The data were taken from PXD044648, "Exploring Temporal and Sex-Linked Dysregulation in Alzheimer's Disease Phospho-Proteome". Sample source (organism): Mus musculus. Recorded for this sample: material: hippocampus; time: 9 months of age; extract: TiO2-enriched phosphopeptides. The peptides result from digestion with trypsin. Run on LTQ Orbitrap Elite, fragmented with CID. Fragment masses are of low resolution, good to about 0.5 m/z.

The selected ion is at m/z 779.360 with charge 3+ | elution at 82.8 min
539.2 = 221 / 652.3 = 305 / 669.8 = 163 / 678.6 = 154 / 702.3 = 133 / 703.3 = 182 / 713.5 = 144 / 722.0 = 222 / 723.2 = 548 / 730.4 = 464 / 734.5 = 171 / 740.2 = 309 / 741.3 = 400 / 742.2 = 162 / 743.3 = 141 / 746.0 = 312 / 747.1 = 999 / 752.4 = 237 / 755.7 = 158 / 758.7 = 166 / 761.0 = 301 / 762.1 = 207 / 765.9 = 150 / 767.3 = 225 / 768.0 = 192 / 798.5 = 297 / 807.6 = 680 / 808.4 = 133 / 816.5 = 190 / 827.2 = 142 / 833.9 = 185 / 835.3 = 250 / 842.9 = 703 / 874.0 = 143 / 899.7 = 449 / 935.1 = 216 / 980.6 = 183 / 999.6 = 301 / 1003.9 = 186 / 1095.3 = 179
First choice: (pyro)-QVQEAIAGISSAAQATS(ph)PTDEAK 0.60; or (pyro)-QVQEAIAGISSAAQATSPT(ph)DEAK 0.15; or (pyro)-QVQEAIAGISS(ph)AAQATSPTDEAK 0.05
From protein: Catenin alpha-2 (Ctnna2, Q61301) | Protein's organism: Mus musculus
Annotated peaks for the first candidate: 539.2 = b5; 652.3 = b6; 669.8 = b14++ or y13-H2O++; 678.6 = y13++; 723.2 = b7; 747.1 = precursor-H3PO4+++; 752.4 = a8; 755.7 = b16++; 807.6 = y16++; 827.2 = y7; 842.9 = y17++; 899.7 = y18++; 935.1 = y19++; 980.6 = b10; 999.6 = y20++ or y9